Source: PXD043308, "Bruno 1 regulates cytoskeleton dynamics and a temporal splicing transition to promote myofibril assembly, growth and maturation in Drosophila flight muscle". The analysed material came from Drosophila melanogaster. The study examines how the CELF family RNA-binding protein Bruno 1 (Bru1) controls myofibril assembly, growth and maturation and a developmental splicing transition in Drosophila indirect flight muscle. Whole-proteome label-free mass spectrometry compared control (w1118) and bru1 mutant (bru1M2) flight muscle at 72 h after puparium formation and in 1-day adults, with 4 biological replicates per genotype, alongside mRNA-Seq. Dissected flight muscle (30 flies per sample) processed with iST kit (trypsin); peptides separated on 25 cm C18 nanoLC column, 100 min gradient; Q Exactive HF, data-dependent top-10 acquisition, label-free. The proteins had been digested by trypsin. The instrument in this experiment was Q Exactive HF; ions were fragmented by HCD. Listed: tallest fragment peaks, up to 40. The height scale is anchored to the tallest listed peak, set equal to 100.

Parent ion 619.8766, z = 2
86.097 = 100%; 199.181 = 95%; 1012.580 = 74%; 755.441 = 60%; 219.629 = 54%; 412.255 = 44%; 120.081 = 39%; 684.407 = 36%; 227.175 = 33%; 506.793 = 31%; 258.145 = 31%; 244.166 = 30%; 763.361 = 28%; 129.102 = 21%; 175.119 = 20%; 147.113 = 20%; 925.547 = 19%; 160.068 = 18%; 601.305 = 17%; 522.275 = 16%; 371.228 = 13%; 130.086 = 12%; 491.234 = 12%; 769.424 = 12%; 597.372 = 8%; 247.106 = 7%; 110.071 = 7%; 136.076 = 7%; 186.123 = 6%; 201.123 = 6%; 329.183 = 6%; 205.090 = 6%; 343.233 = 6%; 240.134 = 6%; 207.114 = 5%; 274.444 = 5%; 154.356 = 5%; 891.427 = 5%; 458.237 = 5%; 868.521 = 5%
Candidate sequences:
1. LLSGLASK[Carbamidomethyl]PAPK [0.90]
Theoretical neutral mass: 1237.7394 Da
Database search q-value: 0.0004
Protein: Succinate dehydrogenase [ubiquinone] iron-sulfur subunit, mitochondrial (SdhB, P21914)
Location: 278-289
Observed mass: 1237.739 Da
Peak labels:
86.10 → immonium L/I
129.10 → y1-H2O
130.09 → y1-NH3
147.11 → y1
199.18 → a2
201.12 → internal LS
227.18 → b2
240.13 → internal LSG-H2O
244.17 → y2
258.15 → internal LSG
329.18 → internal SGLA
343.23 → a4
371.23 → b4
412.26 → y4
506.79 → y10++
597.37 → y5
684.41 → y6
755.44 → y7
868.52 → y8
925.55 → y9
1012.58 → y10